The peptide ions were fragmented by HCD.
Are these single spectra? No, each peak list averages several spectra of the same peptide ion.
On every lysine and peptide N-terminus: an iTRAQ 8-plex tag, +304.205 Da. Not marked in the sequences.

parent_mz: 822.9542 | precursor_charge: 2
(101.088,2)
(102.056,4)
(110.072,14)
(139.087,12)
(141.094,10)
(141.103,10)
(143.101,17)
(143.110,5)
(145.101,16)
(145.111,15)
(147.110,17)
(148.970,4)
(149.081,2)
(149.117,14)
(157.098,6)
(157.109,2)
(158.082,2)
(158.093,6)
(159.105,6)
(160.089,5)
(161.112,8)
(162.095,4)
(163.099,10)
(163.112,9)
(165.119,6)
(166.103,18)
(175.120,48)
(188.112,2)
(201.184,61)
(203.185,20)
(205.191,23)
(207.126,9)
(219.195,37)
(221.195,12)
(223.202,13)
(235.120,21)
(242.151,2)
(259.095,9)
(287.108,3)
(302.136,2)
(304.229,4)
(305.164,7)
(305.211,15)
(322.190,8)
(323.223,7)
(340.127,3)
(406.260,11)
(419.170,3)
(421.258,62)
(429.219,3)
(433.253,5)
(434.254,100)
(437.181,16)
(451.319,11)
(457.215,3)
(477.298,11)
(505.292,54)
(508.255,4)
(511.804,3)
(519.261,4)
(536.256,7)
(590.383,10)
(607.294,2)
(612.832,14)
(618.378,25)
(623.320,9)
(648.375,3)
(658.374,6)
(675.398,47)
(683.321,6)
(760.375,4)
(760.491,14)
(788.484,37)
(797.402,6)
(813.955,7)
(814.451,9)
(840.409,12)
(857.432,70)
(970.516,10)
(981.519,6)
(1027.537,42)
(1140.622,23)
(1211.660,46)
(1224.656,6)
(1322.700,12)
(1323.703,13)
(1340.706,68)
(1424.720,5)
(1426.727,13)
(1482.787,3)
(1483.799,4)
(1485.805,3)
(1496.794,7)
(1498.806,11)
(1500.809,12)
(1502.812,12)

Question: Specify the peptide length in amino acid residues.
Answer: Peptide length = 12 residues.

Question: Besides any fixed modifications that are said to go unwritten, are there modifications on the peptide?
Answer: Nope.

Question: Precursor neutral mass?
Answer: 1643.894 Da, where the mass equals 2 times (m/z − 1.00728).

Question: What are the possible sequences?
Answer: EALGLPHSDVFR (0.99)

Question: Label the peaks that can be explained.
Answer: 102.056 (Imm-E), 110.072 (Imm-H), 157.109 (y1-H2O), 158.093 (y1-NH3), 175.120 (y1), 207.126 (PH-CO internal), 235.120 (PH internal), 242.151 (ALG internal), 302.136 (SDV internal), 305.164 (y2-NH3), 305.211 (whole tag), 322.190 (y2), 340.127 (HSD internal), 406.260 (a1), 421.258 (y3), 429.219 (y7^2), 434.254 (b1), 437.181 (PHSD internal), 477.298 (a2), 505.292 (b2), 511.804 (b7^2), 519.261 (y4-NH3), 536.256 (PHSDV internal), 590.383 (a3), 612.832 (b9^2), 618.378 (b3), 623.320 (y5), 675.398 (b4), 683.321 (PHSDVF internal), 760.375 (y6), 760.491 (a5), 788.484 (b5), 813.955 (prec-H2O^2), 814.451 (prec-NH3^2), 840.409 (y7-NH3), 857.432 (y7), 970.516 (y8), 1027.537 (y9), 1140.622 (y10), 1211.660 (y11), 1224.656 (b9)